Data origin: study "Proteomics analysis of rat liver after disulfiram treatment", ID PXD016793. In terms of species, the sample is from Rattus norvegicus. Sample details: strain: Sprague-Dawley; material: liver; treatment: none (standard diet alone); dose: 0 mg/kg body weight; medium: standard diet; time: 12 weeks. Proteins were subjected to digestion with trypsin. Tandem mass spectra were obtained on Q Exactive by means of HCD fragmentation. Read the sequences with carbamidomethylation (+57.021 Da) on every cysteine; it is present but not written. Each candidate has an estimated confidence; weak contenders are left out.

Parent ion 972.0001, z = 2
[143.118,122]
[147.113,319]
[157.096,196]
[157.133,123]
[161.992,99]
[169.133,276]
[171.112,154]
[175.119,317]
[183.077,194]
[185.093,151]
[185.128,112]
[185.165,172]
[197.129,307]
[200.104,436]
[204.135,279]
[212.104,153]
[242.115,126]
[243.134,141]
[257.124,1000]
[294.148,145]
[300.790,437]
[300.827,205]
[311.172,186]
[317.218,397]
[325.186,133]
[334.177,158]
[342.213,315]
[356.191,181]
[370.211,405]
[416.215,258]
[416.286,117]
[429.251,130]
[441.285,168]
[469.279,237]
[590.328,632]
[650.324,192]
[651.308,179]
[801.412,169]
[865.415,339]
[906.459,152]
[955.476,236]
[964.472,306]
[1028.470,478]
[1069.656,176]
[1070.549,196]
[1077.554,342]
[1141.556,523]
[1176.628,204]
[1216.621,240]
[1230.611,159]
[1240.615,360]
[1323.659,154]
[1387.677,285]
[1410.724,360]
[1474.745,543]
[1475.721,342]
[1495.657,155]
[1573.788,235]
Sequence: AQGLVSFVIYSQDQIM(+15.99)K
Posterior probability: 0.99
Alternatives: none close
Mods: oxidation on M16; Elemental formula: C87H139N21O27S; Precursor error: -0.7 ppm; Neutral mass: 1941.986 Da; Residues the ladder does not order: A1-Q2, S11-Q12, D13-I15
What each peak is:
[143.118,122] (n/a)
[147.113,319] (y1)
[157.096,196] (n/a)
[157.133,123] (n/a)
[161.992,99] (n/a)
[169.133,276] (n/a)
[171.112,154] (n/a)
[175.119,317] (n/a)
[183.077,194] (b2-NH3)
[185.093,151] (n/a)
[185.128,112] (n/a)
[185.165,172] (n/a)
[197.129,307] (n/a)
[200.104,436] (b2)
[204.135,279] (n/a)
[212.104,153] (n/a)
[242.115,126] (n/a)
[243.134,141] (n/a)
[257.124,1000] (b3)
[294.148,145] (y2)
[300.790,437] (n/a)
[300.827,205] (n/a)
[311.172,186] (n/a)
[317.218,397] (n/a)
[325.186,133] (n/a)
[334.177,158] (int. VSF)
[342.213,315] (a4)
[356.191,181] (n/a)
[370.211,405] (b4)
[416.215,258] (n/a)
[416.286,117] (n/a)
[429.251,130] (n/a)
[441.285,168] (a5)
[469.279,237] (b5)
[590.328,632] (n/a)
[650.324,192] (y5)
[651.308,179] (n/a)
[801.412,169] (y7-CH4SO)
[865.415,339] (y7)
[906.459,152] (n/a)
[955.476,236] (n/a)
[964.472,306] (y8-CH4SO)
[1028.470,478] (y8)
[1069.656,176] (n/a)
[1070.549,196] (n/a)
[1077.554,342] (y9-CH4SO)
[1141.556,523] (y9)
[1176.628,204] (y10-CH4SO)
[1216.621,240] (n/a)
[1230.611,159] (n/a)
[1240.615,360] (y10)
[1323.659,154] (n/a)
[1387.677,285] (y11)
[1410.724,360] (y12-CH4SO)
[1474.745,543] (y12)
[1475.721,342] (n/a)
[1495.657,155] (n/a)
[1573.788,235] (y13)